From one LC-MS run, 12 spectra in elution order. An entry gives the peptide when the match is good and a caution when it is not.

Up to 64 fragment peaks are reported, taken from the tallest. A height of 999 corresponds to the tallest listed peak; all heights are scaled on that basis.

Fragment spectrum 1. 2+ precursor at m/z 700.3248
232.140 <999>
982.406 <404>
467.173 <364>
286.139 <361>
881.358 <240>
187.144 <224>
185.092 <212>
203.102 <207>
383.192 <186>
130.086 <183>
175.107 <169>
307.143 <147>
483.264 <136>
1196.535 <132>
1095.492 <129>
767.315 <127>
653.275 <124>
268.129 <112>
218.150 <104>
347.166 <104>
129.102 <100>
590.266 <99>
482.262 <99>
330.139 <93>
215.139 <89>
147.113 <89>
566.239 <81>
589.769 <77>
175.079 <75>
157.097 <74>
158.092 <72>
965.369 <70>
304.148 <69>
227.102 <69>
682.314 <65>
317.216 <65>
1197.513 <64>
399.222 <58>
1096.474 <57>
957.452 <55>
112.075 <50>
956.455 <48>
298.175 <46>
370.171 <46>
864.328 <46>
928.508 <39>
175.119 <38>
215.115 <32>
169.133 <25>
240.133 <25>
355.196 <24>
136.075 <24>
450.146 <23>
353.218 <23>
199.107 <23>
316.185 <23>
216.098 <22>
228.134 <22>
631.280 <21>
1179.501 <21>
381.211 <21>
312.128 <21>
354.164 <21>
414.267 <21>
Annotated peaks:
147.113	y1
307.143	y2
467.173	y3
566.239	y4
653.275	y5
767.315	y6
881.358	y7
982.406	y8
1095.492	y9
1196.535	y10
203.102	b2
304.148	b3
129.102	y1-H2O
130.086	y1-NH3
450.146	y3-NH3
864.328	y7-NH3
1179.501	y10-NH3
589.769	y10-H2O^2
185.092	b2-H2O
286.139	b3-H2O
399.222	b4-H2O
175.107	a2
187.144	TL-CO internal
215.139	TL internal
216.098	TN internal
298.175	TTL-H2O internal
312.128	TNN-H2O internal
316.185	TTL internal
330.139	TNN internal
590.266	y10-H2O^2 13C
Interpretation: TTTLTNNSVC[+57.0215]C[+57.0215]K picked at isotope +1 (very high)

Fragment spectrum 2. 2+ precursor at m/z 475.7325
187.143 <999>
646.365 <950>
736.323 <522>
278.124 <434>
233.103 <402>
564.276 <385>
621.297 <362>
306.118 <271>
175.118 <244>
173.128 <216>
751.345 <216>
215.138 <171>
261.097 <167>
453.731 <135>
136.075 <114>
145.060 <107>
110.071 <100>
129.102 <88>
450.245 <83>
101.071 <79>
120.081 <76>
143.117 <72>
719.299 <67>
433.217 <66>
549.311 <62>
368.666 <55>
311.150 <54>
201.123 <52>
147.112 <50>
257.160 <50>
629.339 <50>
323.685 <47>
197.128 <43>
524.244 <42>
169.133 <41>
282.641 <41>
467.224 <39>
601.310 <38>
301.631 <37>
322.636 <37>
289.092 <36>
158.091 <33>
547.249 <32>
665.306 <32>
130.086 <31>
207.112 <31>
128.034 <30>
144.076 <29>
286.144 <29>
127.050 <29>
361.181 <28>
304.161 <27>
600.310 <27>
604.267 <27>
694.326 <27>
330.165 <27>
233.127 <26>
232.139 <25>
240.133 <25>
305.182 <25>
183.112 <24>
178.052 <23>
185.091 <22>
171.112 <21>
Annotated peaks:
175.118	y1
361.181	y2
524.244	y3
621.297	y4
311.150	y4^2
736.323	y5
368.666	y5^2
215.138	b2
330.165	b3
158.091	y1-NH3
604.267	y4-NH3
719.299	y5-NH3
197.128	b2-H2O
187.143	a2
136.075	Y immonium
Interpretation: TLDPYE[+57.0215]R (low); alternatively TLD[+57.0215]PYER (very low)
The fragments leave the site open.

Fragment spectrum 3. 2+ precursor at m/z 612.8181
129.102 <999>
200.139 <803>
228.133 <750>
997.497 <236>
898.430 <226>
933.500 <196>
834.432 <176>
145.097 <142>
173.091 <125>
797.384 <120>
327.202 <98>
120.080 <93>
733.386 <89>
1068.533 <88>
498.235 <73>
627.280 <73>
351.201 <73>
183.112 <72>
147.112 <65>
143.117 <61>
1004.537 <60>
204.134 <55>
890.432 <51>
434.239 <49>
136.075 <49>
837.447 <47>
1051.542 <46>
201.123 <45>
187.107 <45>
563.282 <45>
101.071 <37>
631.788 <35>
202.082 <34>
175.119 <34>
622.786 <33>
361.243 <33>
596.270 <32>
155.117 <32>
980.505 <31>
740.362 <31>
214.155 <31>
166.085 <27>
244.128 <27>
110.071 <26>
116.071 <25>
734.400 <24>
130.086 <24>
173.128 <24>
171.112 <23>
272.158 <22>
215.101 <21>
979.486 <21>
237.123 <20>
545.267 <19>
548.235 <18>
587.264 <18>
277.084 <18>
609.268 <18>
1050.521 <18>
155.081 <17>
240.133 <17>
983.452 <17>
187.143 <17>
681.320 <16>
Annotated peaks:
147.112	y1
204.134	y2
351.201	y3
498.235	y4
627.280	y5
740.362	y6
797.384	y7
898.430	y8
997.497	y9
1068.533	y10
228.133	b2
327.202	b3
130.086	y1-NH3
187.107	y2-NH3
434.239	y4-CH4SO
563.282	y5-CH4SO
609.268	y5-H2O
733.386	y7-CH4SO
834.432	y8-CH4SO
933.500	y9-CH4SO
979.486	y9-H2O
1004.537	y10-CH4SO
1050.521	y10-H2O
129.102	a1
200.139	a2
143.117	AV-CO internal
171.112	AV internal
173.128	VT-CO internal
183.112	VT-H2O internal
201.123	VT internal
272.158	AVT internal
277.084	EM[+15.9949] internal
120.080	F immonium
Interpretation: [+57.0215]-VAVTGIEM[+15.9949]FGK (moderate)

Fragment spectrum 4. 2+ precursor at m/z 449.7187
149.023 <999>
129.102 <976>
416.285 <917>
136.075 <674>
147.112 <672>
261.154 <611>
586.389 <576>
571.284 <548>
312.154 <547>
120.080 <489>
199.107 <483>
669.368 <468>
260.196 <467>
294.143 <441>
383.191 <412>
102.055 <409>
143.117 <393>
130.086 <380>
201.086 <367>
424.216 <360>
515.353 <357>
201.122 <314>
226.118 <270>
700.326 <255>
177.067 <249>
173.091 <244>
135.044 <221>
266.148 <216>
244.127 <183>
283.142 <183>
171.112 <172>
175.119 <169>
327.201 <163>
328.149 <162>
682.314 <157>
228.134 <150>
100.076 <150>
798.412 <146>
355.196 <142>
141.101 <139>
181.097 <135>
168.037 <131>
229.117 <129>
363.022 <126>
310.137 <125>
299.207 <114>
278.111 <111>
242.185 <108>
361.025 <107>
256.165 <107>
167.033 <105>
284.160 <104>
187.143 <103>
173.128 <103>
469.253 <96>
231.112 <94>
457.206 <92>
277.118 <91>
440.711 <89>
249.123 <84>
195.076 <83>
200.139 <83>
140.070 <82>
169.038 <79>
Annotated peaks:
147.112	y1
261.154	y2
424.216	y3
571.284	y4
700.326	y5
199.107	b2
328.149	b3
129.102	y1-H2O
130.086	y1-NH3
244.127	y2-NH3
682.314	y5-H2O
181.097	b2-H2O
310.137	b3-H2O
457.206	b4-H2O
100.076	a1
171.112	a2
440.711	parent-H2O^2
102.055	E immonium
120.080	F immonium
136.075	Y immonium
Interpretation: [+27.9949]-VAEFYNK (high)

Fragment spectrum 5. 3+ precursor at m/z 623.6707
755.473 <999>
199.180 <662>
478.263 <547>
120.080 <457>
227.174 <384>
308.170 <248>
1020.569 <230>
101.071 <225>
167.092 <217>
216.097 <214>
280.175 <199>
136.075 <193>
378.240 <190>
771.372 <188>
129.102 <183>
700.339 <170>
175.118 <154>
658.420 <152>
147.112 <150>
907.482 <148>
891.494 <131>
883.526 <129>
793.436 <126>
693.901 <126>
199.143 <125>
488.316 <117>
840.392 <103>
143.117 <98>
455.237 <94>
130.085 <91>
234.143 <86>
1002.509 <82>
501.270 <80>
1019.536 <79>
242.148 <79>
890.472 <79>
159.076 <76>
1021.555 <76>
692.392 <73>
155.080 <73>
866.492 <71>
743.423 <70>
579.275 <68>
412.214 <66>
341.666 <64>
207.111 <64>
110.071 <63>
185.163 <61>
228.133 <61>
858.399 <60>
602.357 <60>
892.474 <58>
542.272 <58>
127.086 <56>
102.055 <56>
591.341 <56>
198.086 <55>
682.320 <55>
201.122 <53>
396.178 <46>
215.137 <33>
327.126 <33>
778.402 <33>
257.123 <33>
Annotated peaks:
175.118	y1
488.316	y4
658.420	y6
755.473	y7
378.240	y7^2
883.526	y8
308.170	b2
455.237	b3
542.272	b4
700.339	b6
771.372	b7
858.399	b8
682.320	b6-H2O
341.666	b6-H2O^2
840.392	b8-H2O
167.092	a1
280.175	a2
127.086	PG-CO internal
155.080	PG internal
159.076	TG internal
198.086	SQ-H2O internal
199.180	LL-CO internal
201.122	IS internal
216.097	SQ internal
227.174	LL internal
257.123	QQ internal
101.071	Q immonium
110.071	H immonium
120.080	F immonium
Interpretation: [+57.0215]-HIFSTGASQQPGISLLR (low); alternatively H[+57.0215]IFSTGASQQPGISLLR (very low)
The fragments leave the site open.

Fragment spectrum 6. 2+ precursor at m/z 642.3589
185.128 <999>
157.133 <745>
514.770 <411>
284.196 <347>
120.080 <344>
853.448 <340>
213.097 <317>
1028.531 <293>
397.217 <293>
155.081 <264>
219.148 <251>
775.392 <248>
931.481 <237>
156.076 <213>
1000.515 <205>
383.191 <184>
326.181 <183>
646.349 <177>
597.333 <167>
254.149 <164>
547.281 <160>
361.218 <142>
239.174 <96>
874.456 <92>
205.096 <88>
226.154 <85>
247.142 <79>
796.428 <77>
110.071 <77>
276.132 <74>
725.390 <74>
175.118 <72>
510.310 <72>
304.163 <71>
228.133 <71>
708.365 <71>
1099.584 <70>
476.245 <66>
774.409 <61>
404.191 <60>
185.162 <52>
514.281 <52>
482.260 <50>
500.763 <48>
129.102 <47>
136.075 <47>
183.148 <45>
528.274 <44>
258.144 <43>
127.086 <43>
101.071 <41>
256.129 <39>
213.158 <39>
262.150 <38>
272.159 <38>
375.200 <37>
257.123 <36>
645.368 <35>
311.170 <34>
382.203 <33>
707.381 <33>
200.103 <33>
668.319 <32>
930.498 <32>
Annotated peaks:
156.076	y1
213.097	y2
326.181	y3
397.217	y4
597.333	y6
725.390	y7
796.428	y8
853.448	y9
1000.515	y10
500.763	y10^2
1099.584	y11
185.128	b2
284.196	b3
774.409	b8
707.381	y7-H2O
708.365	y7-NH3
157.133	a2
185.162	IV-CO internal
200.103	AQ internal
205.096	FG internal
213.158	IV internal
219.148	VF-CO internal
247.142	VF internal
254.149	SIA-H2O internal
257.123	GAQ internal
272.159	SIA internal
276.132	FGA internal
304.163	VFG internal
375.200	VFGA internal
404.191	FGAQ internal
101.071	Q immonium
110.071	H immonium
120.080	F immonium
Interpretation: AIVFGAQSIALGH (very high)

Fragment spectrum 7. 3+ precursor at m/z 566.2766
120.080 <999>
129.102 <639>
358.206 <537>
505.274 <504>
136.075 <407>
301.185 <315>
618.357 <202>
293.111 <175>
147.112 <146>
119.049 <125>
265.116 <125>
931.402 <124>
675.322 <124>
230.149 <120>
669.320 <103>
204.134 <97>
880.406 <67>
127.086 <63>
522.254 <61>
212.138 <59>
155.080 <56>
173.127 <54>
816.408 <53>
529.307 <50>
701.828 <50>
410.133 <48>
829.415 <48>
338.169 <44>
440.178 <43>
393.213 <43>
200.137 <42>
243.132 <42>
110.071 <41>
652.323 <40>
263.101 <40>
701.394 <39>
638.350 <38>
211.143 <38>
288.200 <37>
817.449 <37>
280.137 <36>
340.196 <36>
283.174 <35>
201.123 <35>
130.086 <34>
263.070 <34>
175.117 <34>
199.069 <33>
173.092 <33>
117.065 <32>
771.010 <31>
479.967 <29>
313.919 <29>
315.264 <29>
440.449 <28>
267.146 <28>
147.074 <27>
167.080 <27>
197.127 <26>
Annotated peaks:
147.112	y1
204.134	y2
301.185	y3
358.206	y4
505.274	y5
618.357	y6
230.149	b2
393.213	b3
522.254	b4
669.320	b5
129.102	y1-H2O
130.086	y1-NH3
283.174	y3-H2O
340.196	y4-H2O
701.394	y7-CH4SO
212.138	b2-H2O
127.086	GP-CO internal
155.080	GP internal
263.070	DM[+15.9949] internal
263.101	FD internal
265.116	YE-CO internal
293.111	YE internal
410.133	FDM[+15.9949] internal
440.178	YEF internal
120.080	F immonium
136.075	Y immonium
Interpretation: TKYEFFDM[+15.9949]LFGPGK picked at isotope +1 (very high)

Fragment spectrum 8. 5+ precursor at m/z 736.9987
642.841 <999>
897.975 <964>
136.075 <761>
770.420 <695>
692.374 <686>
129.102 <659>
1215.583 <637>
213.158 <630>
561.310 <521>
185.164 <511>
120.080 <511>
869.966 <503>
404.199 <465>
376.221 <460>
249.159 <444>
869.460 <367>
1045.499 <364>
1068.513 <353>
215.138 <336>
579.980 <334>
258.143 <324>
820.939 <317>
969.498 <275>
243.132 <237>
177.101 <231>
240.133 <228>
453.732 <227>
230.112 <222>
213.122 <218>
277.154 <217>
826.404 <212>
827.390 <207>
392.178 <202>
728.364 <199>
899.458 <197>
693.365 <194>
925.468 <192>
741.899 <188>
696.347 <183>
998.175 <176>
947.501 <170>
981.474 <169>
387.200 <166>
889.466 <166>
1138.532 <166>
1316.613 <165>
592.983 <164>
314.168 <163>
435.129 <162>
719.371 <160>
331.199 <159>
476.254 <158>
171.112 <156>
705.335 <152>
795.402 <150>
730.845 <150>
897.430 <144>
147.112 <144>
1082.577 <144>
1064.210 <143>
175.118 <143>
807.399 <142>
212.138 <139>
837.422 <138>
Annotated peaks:
175.118	y1
476.254	y8^2
561.310	y10^2
642.841	y11^2
692.374	y12^2
741.899	y13^2
770.420	y14^2
820.939	y15^2
869.460	y16^2
579.980	y16^3
897.975	y17^2
947.501	y18^2
1064.210	y32^3
213.158	b2
376.221	b3
889.466	y17-NH3^2
185.164	a2
171.112	IG internal
215.138	TI internal
230.112	AAS internal
240.133	TGV-H2O internal
243.132	IE internal
249.159	LY-CO internal
258.143	TGV internal
277.154	LY internal
136.075	Y immonium
869.966	y16^2 13C
Interpretation: VLYIGAASGTTISHVSDIVGPTGVVYGIELSHRPGR picked at isotope +2 (high)

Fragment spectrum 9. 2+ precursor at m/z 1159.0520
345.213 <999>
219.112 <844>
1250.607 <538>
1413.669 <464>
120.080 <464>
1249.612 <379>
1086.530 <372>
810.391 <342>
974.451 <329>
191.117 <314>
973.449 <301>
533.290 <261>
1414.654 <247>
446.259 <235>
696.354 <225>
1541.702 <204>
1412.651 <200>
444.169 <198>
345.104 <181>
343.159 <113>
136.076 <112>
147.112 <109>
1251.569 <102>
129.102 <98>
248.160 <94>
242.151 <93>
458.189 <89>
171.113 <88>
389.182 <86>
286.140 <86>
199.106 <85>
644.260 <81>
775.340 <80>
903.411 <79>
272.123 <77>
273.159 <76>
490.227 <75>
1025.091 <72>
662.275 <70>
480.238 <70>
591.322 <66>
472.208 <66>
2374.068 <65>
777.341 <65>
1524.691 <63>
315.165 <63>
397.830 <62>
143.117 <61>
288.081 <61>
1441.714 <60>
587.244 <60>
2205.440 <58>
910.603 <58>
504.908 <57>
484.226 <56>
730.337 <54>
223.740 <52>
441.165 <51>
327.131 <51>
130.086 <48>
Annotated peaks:
147.112	y1
248.160	y2
345.213	y3
446.259	y4
533.290	y5
696.354	y6
810.391	y7
973.449	y8
1086.530	y9
1249.612	y10
1412.651	y11
219.112	b2
490.227	b5
662.275	b7
903.411	b9
129.102	y1-H2O
130.086	y1-NH3
472.208	b5-H2O
644.260	b7-H2O
191.117	a2
143.117	AV-CO internal
171.113	AV internal
199.106	TP internal
242.151	LQ internal
272.123	VGD internal
286.140	GDL internal
288.081	DGD internal
327.131	YY internal
343.159	AVGD internal
345.104	GDGD internal
120.080	F immonium
136.076	Y immonium
974.451	y8 13C
1250.607	y10 13C
Interpretation: FAVGDGDLQYYLYNYSTPTK picked at isotope +2 (very high)

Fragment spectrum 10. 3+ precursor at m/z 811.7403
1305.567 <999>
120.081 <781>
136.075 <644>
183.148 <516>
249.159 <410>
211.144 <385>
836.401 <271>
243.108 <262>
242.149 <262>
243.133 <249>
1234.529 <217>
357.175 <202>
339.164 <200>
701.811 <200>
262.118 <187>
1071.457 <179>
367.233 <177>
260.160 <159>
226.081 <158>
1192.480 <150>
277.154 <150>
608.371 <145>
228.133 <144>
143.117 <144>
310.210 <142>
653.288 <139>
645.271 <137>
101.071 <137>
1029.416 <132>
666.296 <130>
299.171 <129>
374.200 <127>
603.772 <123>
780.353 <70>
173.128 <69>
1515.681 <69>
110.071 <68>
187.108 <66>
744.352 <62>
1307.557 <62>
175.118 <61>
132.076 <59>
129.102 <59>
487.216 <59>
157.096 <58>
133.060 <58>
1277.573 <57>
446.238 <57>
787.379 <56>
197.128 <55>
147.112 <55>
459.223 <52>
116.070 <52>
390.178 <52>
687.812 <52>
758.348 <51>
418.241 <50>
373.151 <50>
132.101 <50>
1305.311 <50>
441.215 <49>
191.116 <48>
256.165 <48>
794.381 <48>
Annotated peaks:
132.101	y1
260.160	y2
374.200	y3
277.154	b2
1071.457	b9
1234.529	b10
1305.567	b11
653.288	b11^2
701.811	b12^2
1515.681	b13
758.348	b13^2
836.401	b15^2
242.149	y2-H2O
243.133	y2-NH3
357.175	y3-NH3
459.223	b4-H2O
249.159	a2
1277.573	a11
129.102	VG-CO internal
157.096	VG internal
183.148	PI-CO internal
211.144	PI internal
228.133	GVA internal
243.108	NQ internal
256.165	VGV internal
262.118	FN internal
299.171	GVAA internal
310.210	PIV internal
367.233	PIVG internal
390.178	FNQ internal
101.071	Q immonium
110.071	H immonium
120.081	F immonium
136.075	Y immonium
Interpretation: IYEANVDHEYAPIVGVAAFNQL (high)

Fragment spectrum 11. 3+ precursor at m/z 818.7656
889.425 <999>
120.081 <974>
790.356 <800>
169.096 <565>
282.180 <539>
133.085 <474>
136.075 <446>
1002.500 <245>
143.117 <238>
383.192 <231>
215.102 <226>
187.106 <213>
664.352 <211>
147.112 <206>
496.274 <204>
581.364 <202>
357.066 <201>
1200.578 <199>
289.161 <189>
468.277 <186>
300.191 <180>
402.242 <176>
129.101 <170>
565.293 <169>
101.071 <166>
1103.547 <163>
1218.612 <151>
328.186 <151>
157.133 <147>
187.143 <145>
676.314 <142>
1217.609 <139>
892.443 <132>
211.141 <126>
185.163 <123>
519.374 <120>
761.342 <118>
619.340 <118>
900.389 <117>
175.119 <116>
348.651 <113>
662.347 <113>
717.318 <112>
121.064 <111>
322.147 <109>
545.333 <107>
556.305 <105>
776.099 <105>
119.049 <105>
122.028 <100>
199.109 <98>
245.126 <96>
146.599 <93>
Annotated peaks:
175.119	y1
289.161	y2
402.242	y3
676.314	y5
790.356	y6
889.425	y7
1002.500	y8
1103.547	y9
1217.609	y10
215.102	b2
383.192	b4
496.274	b5
1200.578	y10-NH3
565.293	b6-H2O
664.352	b7-H2O
187.106	a2
468.277	a5
282.180	PAI internal
300.191	ISV internal
328.186	IVD internal
581.364	PAISVI internal
101.071	Q immonium
1218.612	y10 13C
Interpretation: VDPAISVIVDVQNTLVNNC[+57.0215]INR picked at isotope +1 (very high)

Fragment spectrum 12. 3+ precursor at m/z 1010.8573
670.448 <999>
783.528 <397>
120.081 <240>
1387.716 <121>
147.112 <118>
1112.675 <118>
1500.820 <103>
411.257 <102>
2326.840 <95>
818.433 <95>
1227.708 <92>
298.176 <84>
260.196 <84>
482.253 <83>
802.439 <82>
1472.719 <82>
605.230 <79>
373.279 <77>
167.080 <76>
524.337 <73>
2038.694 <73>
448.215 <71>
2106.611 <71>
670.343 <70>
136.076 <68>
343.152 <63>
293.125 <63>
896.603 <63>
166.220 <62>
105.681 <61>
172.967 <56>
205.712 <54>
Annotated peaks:
147.112	y1
260.196	y2
373.279	y3
670.448	y6
783.528	y7
896.603	y8
1112.675	y10
1227.708	y11
1387.716	y12
1500.820	y13
298.176	LPS internal
411.257	ILPS internal
524.337	PSLLL internal
120.081	F immonium
136.076	Y immonium
Interpretation: YTGSSINTLSNSFGVLC[+57.0215]DTDILPSLLLK picked at isotope +2 (high)

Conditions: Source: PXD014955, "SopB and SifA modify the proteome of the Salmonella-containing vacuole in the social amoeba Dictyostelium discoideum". Organisms in this study: Dictyostelium discoideum and Salmonella enterica subsp. enterica serovar Typhimurium str. 14028S. Sample conditions: fraction: gel slice 6. Proteins were digested with trypsin. Mass spectrometer: Q Exactive. Fragmentation method: HCD.